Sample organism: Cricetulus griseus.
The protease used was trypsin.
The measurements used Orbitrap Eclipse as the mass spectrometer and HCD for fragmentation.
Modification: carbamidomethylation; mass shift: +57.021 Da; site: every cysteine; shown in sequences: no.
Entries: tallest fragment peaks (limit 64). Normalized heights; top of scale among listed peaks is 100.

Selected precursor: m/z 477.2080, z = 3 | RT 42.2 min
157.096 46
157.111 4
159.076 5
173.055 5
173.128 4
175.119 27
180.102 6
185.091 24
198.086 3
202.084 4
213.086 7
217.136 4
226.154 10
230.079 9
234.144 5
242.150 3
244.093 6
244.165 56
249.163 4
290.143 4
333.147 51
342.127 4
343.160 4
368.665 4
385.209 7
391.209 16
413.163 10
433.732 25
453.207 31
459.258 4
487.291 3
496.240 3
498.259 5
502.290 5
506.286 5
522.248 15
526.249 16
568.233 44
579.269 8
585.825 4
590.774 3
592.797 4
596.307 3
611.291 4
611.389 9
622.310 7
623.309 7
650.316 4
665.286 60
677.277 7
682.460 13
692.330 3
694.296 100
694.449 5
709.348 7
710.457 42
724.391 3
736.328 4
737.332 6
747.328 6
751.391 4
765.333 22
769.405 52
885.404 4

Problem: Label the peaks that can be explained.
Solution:
173.055: internal GD
175.119: y1
185.091: internal PD-CO
213.086: internal PD
244.093: internal GDA
290.143: y2
333.147: y5++
368.665: y6++
391.209: b3
453.207: y3
522.248: b4
568.233: y4
579.269: b5
665.286: y5
694.296: b6
736.328: y6
747.328: b7-H2O
765.333: b7

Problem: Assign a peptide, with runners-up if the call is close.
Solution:
- RYAMGDAPDYDR [0.99]